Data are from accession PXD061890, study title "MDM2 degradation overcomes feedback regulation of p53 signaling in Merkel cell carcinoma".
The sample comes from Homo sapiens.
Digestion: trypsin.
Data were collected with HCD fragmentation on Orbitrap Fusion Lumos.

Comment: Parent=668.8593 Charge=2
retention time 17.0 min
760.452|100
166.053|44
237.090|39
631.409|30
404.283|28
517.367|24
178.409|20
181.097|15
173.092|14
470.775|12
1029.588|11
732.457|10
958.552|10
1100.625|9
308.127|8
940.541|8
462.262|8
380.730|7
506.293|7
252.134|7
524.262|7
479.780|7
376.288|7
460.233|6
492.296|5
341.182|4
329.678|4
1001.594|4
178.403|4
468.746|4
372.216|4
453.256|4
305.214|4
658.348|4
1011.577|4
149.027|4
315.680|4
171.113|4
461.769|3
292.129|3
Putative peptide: [TMTpro]-VINEPTAAAM[Oxidation]
Confidence in the match: 99%
PTMs: a TMTpro tag on the N-terminus and oxidation on M10
Formula: C51[13C]7H98N12[15N]2O19S
Monoisotopic mass: 1335.7029 Da
Precursor error: +0.9 ppm
From protein: Heat shock 70 kDa protein 13 (HSPA13, P48723)
Peptide ends: one end was not made by the enzyme
Peak annotations: 166.053 = y1 +M[Oxidation], 237.090 = y2 +A, 308.127 = y3 +A, 404.283 = b1 +[TMTpro]-V, 517.367 = b2 +I, 631.409 = b3 +N, 760.452 = b4 +E, 958.552 = b6 +PT, 1029.588 = b7 +A, 1100.625 = b8 +A, 173.092 = y2-CH4SO, 940.541 = b6-H2O, 1011.577 = b7-H2O, 376.288 = a1, 732.457 = a4, 1001.594 = a7, 341.182 = int PTAA, 305.214 = whole tag